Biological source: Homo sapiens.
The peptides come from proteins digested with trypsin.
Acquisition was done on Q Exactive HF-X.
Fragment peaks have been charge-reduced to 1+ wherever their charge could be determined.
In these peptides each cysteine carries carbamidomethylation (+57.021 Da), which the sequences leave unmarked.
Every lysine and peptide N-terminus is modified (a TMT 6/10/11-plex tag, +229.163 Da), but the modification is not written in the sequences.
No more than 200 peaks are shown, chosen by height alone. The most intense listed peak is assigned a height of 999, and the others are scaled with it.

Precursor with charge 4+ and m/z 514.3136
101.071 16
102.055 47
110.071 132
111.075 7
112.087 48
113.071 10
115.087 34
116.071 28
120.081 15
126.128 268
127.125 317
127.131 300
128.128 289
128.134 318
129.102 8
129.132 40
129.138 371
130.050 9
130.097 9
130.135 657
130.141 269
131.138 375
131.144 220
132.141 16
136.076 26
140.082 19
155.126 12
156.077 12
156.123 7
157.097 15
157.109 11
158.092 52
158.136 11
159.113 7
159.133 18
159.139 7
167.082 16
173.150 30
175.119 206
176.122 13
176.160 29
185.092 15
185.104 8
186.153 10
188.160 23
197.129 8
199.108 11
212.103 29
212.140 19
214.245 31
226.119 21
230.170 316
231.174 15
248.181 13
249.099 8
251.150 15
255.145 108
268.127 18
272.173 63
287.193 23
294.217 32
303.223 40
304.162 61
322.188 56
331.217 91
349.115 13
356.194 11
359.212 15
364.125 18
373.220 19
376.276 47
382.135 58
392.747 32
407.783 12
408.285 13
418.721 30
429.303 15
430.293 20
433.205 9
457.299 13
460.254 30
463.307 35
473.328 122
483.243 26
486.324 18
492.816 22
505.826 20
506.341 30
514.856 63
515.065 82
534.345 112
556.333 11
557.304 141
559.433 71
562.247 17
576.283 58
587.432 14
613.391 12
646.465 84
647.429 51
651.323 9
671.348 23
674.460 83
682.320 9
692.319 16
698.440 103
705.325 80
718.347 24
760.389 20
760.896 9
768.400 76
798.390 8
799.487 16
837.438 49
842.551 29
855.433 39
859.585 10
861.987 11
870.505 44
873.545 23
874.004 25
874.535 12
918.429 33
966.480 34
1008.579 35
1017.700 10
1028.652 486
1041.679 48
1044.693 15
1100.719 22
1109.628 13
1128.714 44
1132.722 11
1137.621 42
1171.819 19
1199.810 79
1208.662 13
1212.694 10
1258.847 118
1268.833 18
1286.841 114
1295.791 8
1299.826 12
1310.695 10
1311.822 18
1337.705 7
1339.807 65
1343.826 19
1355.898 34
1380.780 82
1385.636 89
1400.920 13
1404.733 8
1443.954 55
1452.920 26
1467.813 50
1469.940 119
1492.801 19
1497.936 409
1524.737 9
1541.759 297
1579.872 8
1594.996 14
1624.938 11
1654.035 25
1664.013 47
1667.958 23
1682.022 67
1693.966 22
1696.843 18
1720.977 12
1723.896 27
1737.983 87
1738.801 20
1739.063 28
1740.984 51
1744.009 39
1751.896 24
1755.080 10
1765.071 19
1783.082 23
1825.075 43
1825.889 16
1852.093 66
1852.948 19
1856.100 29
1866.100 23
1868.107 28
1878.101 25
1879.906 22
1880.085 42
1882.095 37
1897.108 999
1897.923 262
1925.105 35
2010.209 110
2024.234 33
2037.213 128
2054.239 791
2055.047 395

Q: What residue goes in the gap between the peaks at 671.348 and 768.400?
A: The two peaks differ by 97.052; this matches proline (P), residue mass 97.053.

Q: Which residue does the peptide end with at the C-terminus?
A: Arginine [R].

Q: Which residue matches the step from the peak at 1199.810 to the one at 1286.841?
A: Observed 87.031, residue mass 87.032, matched to serine (S).

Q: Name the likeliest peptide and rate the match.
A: {"KSPAKSPNPSTPR": 0.99}

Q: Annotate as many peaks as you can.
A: 112.09 immonium R-NH3 | 126.13 reporter ion | 127.13 reporter ion | 127.13 reporter ion | 128.13 reporter ion | 128.13 reporter ion | 129.13 reporter ion | 129.14 reporter ion | 130.14 reporter ion | 130.14 reporter ion | 131.14 reporter ion | 131.14 reporter ion | 132.14 reporter ion isotope | 157.11 y1-H2O+ | 158.09 y1-NH3+ | 175.12 y1+ | 176.12 y1+ isotope | 230.17 cleaved tag | 231.17 cleaved tag isotope | 255.15 y2-NH3+ | 272.17 y2+ | 294.22 b1++ | 356.19 y3-NH3+ | 373.22 y3+ | 460.25 y4+ | 557.30 y5+ | 559.43 a1+ | 587.43 b1+ | 613.39 SPAK internal | 646.47 a2+ | 671.35 y6+ | 674.46 b2+ | 768.40 y7+ | 842.55 b4+ | 855.43 y8+ | 1171.82 a5+ | 1199.81 b5+ | 1212.69 y9+ | 1258.85 a6+ | 1268.83 b6-H2O+ | 1286.84 b6+ | 1380.78 y11+ | 1467.81 y12+ | 1469.94 a8+ | 1497.94 b8+ | 1595.00 b9+ | 1654.04 a10+ | 1664.01 b10-H2O+ | 1682.02 b10+ | 1755.08 a11+ | 1765.07 b11-H2O+ | 1783.08 b11+ | 2054.24 p+